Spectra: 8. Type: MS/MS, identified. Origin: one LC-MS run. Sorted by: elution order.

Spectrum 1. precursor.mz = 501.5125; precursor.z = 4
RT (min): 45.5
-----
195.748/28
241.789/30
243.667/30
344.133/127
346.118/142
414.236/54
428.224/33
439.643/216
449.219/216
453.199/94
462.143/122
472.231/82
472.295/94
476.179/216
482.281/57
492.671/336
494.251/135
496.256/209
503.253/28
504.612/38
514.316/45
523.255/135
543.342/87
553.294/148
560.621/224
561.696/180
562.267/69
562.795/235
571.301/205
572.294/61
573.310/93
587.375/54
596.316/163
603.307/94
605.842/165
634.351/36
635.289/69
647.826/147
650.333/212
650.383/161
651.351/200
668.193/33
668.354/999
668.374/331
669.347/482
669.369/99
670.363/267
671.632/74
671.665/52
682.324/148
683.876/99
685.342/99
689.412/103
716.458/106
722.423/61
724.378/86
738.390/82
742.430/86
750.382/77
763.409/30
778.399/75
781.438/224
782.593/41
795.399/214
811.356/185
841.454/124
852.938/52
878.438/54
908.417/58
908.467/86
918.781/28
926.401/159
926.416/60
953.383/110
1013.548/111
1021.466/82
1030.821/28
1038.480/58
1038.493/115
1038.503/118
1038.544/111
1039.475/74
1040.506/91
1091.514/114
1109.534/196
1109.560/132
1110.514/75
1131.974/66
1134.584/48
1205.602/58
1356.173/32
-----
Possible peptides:
- ALNEGYFKGEIIPVMGHK, probability 90%
Matched intensity: 17%; From protein: 3-ketoacyl-CoA thiolase (NEF87_001314, A0ABY6HRC0); Residues whose order the peaks leave open: A1-N3, E4-E10, M15-K18
Ion assignments:
m/z 472.231: y4
m/z 571.301: y5
m/z 668.354: y6
m/z 669.369: y12-H2O^2
m/z 781.438: y7
m/z 852.938: y15^2
m/z 1091.514: b10-H2O
m/z 1109.534: b10

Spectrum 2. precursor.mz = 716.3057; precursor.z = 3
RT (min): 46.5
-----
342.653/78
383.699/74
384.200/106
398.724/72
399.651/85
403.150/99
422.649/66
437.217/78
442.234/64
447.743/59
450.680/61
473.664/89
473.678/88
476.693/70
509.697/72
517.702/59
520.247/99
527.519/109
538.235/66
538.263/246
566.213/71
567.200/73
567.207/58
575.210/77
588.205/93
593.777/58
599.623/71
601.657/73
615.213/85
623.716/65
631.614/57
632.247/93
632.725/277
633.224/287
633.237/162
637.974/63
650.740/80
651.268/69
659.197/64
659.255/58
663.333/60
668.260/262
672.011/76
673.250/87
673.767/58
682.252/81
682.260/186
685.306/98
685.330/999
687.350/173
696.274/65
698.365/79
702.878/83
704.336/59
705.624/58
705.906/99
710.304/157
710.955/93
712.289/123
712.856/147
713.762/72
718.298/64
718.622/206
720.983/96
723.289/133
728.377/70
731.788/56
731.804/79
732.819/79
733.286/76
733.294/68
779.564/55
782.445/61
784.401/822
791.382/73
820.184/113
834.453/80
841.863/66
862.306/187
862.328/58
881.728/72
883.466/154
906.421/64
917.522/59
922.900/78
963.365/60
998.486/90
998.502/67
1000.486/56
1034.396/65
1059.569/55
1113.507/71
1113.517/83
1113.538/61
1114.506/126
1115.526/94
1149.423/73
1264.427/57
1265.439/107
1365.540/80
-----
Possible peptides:
- FHDGEEM[Oxidation]TADDVVFTFDR, probability 99%
Matched intensity: 43%; From protein: Solute-binding protein family 5 domain-containing protein (NEF87_002286, A0ABY6HR69); Residues whose order the peaks leave open: F1-M7, F16-R18
Ion assignments:
m/z 383.699: y6-H2O^2
m/z 403.150: TADD internal
m/z 422.649: b7-H2O^2
m/z 437.217: y3
m/z 442.234: y7^2
m/z 517.702: b9^2
m/z 520.247: y4-H2O
m/z 538.263: y4
m/z 566.213: b10-H2O^2
m/z 575.210: b10^2
m/z 623.716: b11-H2O^2
m/z 632.725: b11^2
m/z 633.224: b11^2 13C
m/z 673.250: b12-H2O^2
m/z 682.260: b12^2
m/z 685.330: y5
m/z 710.304: precursor-H2O^3
m/z 731.788: b13^2
m/z 784.401: y6
m/z 862.306: b7
m/z 883.466: y7
m/z 922.900: y16-H2O^2
m/z 963.365: b8
m/z 998.502: y8
m/z 1034.396: b9
m/z 1113.517: y9
m/z 1149.423: b10
m/z 1264.427: b11

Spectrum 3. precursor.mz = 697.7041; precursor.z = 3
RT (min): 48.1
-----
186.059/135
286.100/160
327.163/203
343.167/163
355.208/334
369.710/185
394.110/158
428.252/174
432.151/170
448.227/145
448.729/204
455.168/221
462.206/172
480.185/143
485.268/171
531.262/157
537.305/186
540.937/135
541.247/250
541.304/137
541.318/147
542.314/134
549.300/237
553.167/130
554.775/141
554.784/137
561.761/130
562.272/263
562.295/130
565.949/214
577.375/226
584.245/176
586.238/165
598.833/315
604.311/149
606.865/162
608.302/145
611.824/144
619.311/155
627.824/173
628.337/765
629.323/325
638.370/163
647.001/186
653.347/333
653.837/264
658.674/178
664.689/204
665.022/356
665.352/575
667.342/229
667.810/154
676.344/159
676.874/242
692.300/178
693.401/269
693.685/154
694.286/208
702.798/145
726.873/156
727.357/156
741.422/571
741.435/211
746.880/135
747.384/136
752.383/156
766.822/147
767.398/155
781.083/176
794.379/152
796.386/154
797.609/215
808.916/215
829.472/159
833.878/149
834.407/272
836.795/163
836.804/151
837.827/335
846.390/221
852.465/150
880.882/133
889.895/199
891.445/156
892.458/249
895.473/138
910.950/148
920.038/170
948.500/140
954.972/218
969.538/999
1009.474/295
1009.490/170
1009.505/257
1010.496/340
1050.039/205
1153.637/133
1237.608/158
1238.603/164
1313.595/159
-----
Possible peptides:
- VPINVNEENIDLLSVSAHK, probability 99%
Matched intensity: 19%; From protein: cysteine desulfurase (NEF87_003752, A0ABY6HYR9); Residues whose order the peaks leave open: V1-I3, N4-E8, V15-S16, A17-K19
Ion assignments:
m/z 355.208: y3
m/z 485.268: y9^2
m/z 541.304: y5
m/z 598.833: y11^2
m/z 628.337: y6
m/z 741.422: y7
m/z 891.445: y16^2
m/z 969.538: y9
m/z 1009.490: b9
m/z 1237.608: b11
m/z 1238.603: b11 13C

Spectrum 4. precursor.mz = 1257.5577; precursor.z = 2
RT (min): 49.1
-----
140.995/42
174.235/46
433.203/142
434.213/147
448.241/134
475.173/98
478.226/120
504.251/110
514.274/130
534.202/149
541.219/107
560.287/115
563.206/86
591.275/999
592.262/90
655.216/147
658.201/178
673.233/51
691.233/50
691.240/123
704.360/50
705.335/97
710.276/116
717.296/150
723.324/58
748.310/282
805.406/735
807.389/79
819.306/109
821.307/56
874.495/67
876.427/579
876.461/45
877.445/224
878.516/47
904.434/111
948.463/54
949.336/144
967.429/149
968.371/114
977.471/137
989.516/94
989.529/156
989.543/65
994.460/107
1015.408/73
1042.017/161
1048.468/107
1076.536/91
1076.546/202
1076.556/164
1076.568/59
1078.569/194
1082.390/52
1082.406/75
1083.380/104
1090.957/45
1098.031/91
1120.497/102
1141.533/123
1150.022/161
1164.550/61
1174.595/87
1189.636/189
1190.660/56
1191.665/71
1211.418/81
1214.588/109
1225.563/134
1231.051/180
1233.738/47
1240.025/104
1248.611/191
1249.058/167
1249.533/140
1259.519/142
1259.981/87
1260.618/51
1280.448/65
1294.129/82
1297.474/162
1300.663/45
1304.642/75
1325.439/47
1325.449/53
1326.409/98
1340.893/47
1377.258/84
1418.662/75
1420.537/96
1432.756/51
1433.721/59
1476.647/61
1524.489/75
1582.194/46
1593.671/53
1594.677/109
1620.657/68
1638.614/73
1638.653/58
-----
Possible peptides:
- ESTDEEFEDENLSIATISAEER, probability 99%
Matched intensity: 35%; From protein: Proteasome subunit alpha (NEF87_003031, A0ABY6HTK3); Residues whose order the peaks leave open: E1-E6, F7-D9, E20-R22
Ion assignments:
m/z 433.203: y3
m/z 504.251: y4
m/z 591.275: y5
m/z 673.233: b6-H2O
m/z 691.240: b6
m/z 704.360: y6
m/z 805.406: y7
m/z 876.427: y8
m/z 949.336: b8-H2O
m/z 989.529: y9
m/z 1076.556: y10
m/z 1082.390: b9
m/z 1189.636: y11
m/z 1211.418: b10
m/z 1249.058: precursor-NH3^2
m/z 1297.474: a11
m/z 1325.449: b11
m/z 1420.537: b12-H2O
m/z 1432.756: y13
m/z 1620.657: b14-H2O
m/z 1638.653: b14

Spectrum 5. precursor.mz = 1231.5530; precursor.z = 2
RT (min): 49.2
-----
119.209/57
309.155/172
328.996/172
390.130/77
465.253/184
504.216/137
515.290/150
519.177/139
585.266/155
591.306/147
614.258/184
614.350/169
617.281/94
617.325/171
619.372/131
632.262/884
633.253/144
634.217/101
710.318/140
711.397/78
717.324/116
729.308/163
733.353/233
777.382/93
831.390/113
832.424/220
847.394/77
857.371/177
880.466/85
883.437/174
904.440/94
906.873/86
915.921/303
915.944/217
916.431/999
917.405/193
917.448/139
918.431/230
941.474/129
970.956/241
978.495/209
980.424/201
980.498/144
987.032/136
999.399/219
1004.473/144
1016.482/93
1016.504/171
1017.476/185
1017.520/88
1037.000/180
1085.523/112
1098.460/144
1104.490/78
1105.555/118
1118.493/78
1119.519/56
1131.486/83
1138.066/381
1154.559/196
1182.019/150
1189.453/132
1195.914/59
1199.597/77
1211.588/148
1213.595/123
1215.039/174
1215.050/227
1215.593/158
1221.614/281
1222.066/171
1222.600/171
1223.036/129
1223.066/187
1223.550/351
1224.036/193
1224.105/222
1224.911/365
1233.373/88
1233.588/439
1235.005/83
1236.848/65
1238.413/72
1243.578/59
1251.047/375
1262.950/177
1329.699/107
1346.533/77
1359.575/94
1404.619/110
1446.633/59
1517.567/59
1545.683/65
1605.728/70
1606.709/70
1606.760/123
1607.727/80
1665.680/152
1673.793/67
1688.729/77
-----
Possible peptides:
- MEEIEPQPFEESVANDAELER, probability 90%
Matched intensity: 18%; From protein: Helicase ATP-binding domain-containing protein (NEF87_001046, A0ABY6HQD2); Residues whose order the peaks leave open: M1-E3, I4-E5, P8-E11, A14-D16, A17-R21
Ion assignments:
m/z 390.130: b3
m/z 614.258: b5-H2O
m/z 617.325: y5
m/z 632.262: b5
m/z 729.308: b6
m/z 857.371: b7
m/z 915.921: y16^2
m/z 917.448: y8
m/z 1016.504: y9
m/z 1037.000: y18^2
m/z 1085.523: y10-H2O
m/z 1223.036: precursor-NH3^2
m/z 1359.575: b11
m/z 1446.633: b12
m/z 1545.683: b13
m/z 1605.728: y14

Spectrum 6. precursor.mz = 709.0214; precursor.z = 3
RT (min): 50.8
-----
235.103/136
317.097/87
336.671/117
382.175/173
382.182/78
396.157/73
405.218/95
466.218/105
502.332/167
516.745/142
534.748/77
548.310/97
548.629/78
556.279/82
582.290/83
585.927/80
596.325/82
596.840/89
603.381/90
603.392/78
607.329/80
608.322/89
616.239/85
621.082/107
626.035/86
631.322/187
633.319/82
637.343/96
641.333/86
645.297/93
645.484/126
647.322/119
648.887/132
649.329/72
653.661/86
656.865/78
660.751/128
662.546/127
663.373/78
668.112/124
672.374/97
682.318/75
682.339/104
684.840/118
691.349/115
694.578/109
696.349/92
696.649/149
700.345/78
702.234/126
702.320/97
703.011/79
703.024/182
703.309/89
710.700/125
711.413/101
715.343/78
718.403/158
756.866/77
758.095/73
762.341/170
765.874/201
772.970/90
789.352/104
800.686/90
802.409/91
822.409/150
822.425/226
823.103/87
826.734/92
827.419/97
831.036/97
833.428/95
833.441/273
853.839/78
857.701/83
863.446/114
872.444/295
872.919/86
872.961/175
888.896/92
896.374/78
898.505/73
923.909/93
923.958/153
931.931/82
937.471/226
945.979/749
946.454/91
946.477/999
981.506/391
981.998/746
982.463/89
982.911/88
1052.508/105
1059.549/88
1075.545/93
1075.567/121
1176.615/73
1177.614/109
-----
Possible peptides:
- YAFTIDHTTLEDDTLTIR, probability 99%
Matched intensity: 32%; From protein: glycine--tRNA ligase (NEF87_004429, A0ABY6HX85); Residues whose order the peaks leave open: T4-T8, L15-R18
Ion assignments:
m/z 382.175: b3
m/z 466.218: b8-H2O^2
m/z 502.332: y4
m/z 516.745: b9-H2O^2
m/z 582.290: b10^2
m/z 603.381: y5
m/z 703.011: precursor-H2O^3
m/z 718.403: y6
m/z 756.866: y13-NH3^2
m/z 833.441: y7
m/z 863.446: y15-H2O^2
m/z 872.444: y15^2
m/z 937.471: y16-NH3^2
m/z 945.979: y16^2
m/z 946.477: y16^2 13C
m/z 981.506: y17^2
m/z 1075.567: y9
m/z 1176.615: y10

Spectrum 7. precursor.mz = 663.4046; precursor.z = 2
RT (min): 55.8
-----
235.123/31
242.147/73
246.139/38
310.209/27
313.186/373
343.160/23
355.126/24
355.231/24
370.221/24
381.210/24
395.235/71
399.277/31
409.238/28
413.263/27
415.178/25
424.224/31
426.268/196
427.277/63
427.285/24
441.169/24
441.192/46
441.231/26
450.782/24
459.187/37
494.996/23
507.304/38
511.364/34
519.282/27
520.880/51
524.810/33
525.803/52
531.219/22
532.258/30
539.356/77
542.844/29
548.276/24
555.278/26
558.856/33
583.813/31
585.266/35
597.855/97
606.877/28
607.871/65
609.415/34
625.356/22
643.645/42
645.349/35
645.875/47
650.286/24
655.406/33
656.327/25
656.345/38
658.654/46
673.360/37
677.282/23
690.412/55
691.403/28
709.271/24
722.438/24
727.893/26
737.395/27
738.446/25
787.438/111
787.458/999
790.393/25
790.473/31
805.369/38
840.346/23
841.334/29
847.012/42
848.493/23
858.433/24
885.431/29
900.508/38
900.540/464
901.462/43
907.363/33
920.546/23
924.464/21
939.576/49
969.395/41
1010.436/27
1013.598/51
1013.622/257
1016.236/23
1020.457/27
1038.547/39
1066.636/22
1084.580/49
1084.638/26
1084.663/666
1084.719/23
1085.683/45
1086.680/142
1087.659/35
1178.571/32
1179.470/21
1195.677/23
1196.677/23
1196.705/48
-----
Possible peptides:
- IQAILPTLESLK, probability 90%
Matched intensity: 54%; From protein: Phosphoglycerate kinase (NEF87_004365, A0ABY6HXD5); Residues whose order the peaks leave open: I1-Q2, T7-K12
Ion assignments:
m/z 242.147: b2
m/z 313.186: b3
m/z 409.238: b4-NH3
m/z 426.268: b4
m/z 450.782: y8^2
m/z 511.364: a5
m/z 539.356: b5
m/z 542.844: y10^2
m/z 597.855: y11-H2O^2
m/z 690.412: y6
m/z 787.458: y7
m/z 900.540: y8
m/z 1013.622: y9
m/z 1066.636: y10-H2O
m/z 1084.663: y10
m/z 1195.677: y11-NH3
m/z 1196.677: y11-NH3 13C

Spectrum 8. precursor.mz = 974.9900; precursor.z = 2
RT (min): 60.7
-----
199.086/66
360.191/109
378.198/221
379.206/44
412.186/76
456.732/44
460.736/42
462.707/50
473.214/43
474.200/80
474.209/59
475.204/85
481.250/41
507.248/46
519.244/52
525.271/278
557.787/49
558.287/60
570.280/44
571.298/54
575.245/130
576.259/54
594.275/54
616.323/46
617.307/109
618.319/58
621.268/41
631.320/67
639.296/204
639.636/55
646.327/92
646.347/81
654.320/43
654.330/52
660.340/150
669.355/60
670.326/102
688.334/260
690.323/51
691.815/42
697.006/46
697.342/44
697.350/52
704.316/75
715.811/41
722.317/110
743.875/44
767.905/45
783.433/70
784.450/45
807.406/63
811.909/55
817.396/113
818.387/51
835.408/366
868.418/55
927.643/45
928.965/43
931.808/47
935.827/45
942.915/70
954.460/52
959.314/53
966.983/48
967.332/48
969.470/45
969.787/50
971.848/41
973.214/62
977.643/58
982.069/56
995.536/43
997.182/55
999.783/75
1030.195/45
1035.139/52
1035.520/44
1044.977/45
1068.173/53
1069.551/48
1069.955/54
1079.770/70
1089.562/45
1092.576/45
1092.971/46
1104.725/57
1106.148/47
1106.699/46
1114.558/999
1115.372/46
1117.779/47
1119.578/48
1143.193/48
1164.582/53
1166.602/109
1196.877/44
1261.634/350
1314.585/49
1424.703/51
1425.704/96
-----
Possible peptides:
- ITYFYFPEEIEEIQK, probability 90%
Matched intensity: 43%; From protein: site-specific DNA-methyltransferase (adenine-specific) (NEF87_000479, A0ABY6HNP7); Residues whose order the peaks leave open: I1-Y3, P7-I10, E11-K15
Ion assignments:
m/z 360.191: b3-H2O
m/z 378.198: b3
m/z 412.186: TYF internal
m/z 474.200: YFY internal
m/z 525.271: b4
m/z 557.787: y9^2
m/z 558.287: y9^2 13C
m/z 621.268: YFYF internal
m/z 631.320: y10^2
m/z 646.347: y5
m/z 660.340: a5
m/z 670.326: b5-H2O
m/z 688.334: b5
m/z 807.406: a6
m/z 817.396: b6-H2O
m/z 835.408: b6
m/z 1114.558: y9
m/z 1261.634: y10
m/z 1424.703: y11

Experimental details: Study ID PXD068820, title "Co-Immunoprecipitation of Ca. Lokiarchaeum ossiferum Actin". The sample derives from Candidatus Lokiarchaeum ossiferum. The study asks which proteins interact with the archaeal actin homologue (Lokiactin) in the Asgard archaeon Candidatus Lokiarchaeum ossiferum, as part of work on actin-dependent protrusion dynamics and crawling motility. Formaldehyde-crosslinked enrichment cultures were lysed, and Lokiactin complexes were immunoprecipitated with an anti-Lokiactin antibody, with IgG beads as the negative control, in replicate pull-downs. Experimental condition: material: formaldehyde-crosslinked cell lysate; treatment: anti-Lokiactin antibody pull-down; extract: immunoprecipitation, on-bead digest. The protease used was trypsin. The data come from timsTOF HT.